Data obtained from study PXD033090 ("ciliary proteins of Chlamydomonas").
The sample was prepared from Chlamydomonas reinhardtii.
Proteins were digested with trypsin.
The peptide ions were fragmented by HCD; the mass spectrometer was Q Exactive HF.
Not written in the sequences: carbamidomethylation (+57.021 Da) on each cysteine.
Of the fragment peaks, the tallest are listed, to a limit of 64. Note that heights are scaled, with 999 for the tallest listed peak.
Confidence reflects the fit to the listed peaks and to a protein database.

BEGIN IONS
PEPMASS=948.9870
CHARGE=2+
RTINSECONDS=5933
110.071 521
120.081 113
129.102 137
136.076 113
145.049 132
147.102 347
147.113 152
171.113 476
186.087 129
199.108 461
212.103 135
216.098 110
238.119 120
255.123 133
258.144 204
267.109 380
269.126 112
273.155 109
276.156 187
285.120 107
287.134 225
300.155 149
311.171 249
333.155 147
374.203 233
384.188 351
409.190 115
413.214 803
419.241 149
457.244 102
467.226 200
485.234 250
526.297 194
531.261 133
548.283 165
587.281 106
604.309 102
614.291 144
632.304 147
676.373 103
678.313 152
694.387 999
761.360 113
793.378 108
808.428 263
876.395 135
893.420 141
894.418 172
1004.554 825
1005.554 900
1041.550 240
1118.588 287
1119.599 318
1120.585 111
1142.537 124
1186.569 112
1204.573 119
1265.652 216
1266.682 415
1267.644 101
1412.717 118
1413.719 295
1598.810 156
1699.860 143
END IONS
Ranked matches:
  TPTGQFFNPVNPALHEK: 99%
Modified residues: none
Elemental formula: C87H129N23O25
Calculated mass: 1895.9530 Da
Share of listed intensity explained: 74%
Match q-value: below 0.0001
Source protein: Uncharacterized protein (CHLRE_08g372350v5, A8JEU9)
Position in protein: 86-102
Species: Chlamydomonas reinhardtii
Residues the ladder does not order: T1-P2, G4-Q5, P9-V10, P12-A13
Annotation: 110.071 imm(H), 120.081 imm(F), 129.102 y1-H2O, 147.113 y1, 171.113 a2, 186.087 internal-GQ, 199.108 b2, 212.103 internal-NP, 258.144 y2-H2O, 267.109 internal-HE, 269.126 internal-TGQ-H2O, 276.156 y2, 287.134 internal-TGQ, 300.155 b3, 311.171 internal-NPV, 333.155 internal-GQF, 384.188 internal-PTGQ, 409.190 internal-FFN, 413.214 y3, 419.241 internal-PALH, 457.244 a5, 467.226 b5-H2O, 485.234 b5, 526.297 y4, 548.283 internal-PALHE, 604.309 a6, 614.291 b6-H2O, 632.304 b6, 676.373 y6-H2O, 694.387 y6, 761.360 b7-H2O, 808.428 y7, 876.395 b8-NH3, 893.420 b8, 1004.554 y9, 1005.554 y9 13C, 1118.588 y10, 1119.599 y10 13C, 1186.569 b11-NH3, 1265.652 y11, 1412.717 y12